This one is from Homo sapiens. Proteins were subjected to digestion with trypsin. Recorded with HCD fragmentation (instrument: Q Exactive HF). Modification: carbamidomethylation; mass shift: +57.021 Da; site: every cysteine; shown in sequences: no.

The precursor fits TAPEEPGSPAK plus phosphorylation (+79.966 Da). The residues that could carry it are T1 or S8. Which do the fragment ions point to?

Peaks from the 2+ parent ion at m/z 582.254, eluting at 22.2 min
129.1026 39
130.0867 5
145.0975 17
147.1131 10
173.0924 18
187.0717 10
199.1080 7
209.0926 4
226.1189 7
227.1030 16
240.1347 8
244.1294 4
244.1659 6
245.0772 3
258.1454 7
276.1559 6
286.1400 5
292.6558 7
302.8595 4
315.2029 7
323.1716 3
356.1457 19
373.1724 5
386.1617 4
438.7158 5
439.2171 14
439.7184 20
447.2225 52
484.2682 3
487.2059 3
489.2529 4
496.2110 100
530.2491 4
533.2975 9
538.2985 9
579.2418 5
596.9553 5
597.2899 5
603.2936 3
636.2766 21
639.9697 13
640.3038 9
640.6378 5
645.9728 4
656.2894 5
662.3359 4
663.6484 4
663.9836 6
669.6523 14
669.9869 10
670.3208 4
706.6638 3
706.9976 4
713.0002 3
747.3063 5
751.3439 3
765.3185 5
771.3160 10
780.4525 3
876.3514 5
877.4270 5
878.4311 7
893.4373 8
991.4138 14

The modification resides on S8; written in full, TAPEEPGS[+79.9663]PAK. It is S8, and not T1, that fits b(2) at 173.0924, y(9)^2+ at 496.2110 and y(6) at 636.2766.

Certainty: 99%
Fragment assignments: 496.2110 y(9)^2+, 447.2225 y(9)-H3PO4^2+, 129.1026 y(1)-H2O, 636.2766 y(6), 356.1457 PEE internal, 173.0924 b(2), 145.0975 a(2), 227.1030 PE internal, 991.4138 y(9), 147.1131 y(1), 538.2985 y(6)-H3PO4, 893.4373 y(9)-H3PO4, 315.2029 y(3), 199.1080 PE-CO internal, 747.3063 y(7)-H2O, 130.0867 y(1)-NH3, 765.3185 y(7), 876.3514 y(8)-H2O, 209.0926 PE-H2O internal, 487.2059 y(9)-H2O^2+